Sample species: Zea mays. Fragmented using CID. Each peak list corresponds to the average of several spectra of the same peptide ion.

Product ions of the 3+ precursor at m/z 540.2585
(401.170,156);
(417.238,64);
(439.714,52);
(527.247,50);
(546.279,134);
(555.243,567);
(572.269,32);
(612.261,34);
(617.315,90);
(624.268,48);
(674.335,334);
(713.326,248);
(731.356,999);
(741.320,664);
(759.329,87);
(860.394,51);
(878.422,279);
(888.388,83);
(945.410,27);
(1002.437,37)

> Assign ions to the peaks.
417.238 = y3 +ELR, 546.279 = y4 +E, 617.315 = y5 +A, 674.335 = y6 +G, 731.356 = y7 +G, 878.422 = y8 +F, 439.714 = y8(2+), 401.170 = b3 +RED, 555.243 = b5 +PG, 741.320 = b6 +W, 888.388 = b7 +F, 945.410 = b8 +G, 527.247 = a5, 713.326 = a6, 860.394 = a7

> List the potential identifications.
1. REDPGWFGGAEELR, very high, 99%

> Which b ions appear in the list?
b3, b5, b6, b7 and b8.

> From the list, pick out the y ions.
y3, y4, y5, y6, y7 and y8.

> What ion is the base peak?
m/z 731.356, ion y7, the last 7 residues (GGAEELR), charge 1+.